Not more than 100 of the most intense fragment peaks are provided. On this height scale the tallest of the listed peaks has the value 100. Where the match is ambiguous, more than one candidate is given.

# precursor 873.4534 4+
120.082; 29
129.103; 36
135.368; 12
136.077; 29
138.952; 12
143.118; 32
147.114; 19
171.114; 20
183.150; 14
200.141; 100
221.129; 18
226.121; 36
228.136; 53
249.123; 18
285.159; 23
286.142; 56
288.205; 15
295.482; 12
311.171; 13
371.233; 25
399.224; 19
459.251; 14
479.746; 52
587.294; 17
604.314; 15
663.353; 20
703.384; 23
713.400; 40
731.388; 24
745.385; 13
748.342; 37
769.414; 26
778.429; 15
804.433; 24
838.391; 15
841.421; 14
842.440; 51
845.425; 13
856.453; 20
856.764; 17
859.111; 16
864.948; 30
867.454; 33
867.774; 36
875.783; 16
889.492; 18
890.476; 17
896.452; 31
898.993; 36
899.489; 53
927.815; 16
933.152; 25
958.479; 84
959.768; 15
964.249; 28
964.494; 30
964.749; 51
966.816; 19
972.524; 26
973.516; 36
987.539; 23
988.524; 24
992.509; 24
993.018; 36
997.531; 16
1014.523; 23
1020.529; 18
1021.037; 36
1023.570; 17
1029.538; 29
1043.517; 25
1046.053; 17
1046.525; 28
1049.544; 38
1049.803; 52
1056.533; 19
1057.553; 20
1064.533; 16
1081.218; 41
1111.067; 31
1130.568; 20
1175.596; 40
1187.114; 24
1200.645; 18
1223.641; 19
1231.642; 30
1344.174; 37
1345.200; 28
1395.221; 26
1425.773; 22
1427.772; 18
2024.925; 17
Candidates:
1. NIGYGVVTPQLEEM(+15.99)FLEEPELVKQGGHYGIK | 90%
Molecular formula: C158H244N38O49S; Share of listed intensity explained: 33%; Bonds covered: 14 of 30; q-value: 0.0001; Taxon: Acididesulfobacillus acetoxydans; Measured neutral mass: 3489.784 Da
Interpreted peaks:
147.114,y1
731.388,y7
987.539,y9
1425.773,y13
713.400,y13 2+
842.440,y15 2+
898.993,y16 2+
972.524,y17 2+
1046.053,y18 2+
1231.642,y21 2+
1344.174,y23 2+
896.452,y23 3+
228.136,b2
285.159,b3
604.314,b6
703.384,b7
804.433,b8
1029.538,b10
129.103,y1-H2O
769.414,y14-NH3 2+
890.476,y16-NH3 2+
587.294,b6-NH3
200.141,a2
120.082,F immonium
136.077,Y immonium
899.489,y16 2+ 13C
Probably mixed in: VADLIDANAEKLAMIETLDNGKPIRETTGIDVPLSSDHFR, 5+, precursor 873.86. Ions: b2 171.114, b3 286.142, b4 399.224, y3 459.251, y6 748.342, y8 958.479, y9 1057.553

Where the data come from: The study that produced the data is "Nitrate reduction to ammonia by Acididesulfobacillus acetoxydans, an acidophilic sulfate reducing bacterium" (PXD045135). Taxon: Acididesulfobacillus acetoxydans. Enzyme used for proteolysis: trypsin. The measurements used Orbitrap Exploris 480 as the mass spectrometer and HCD for fragmentation.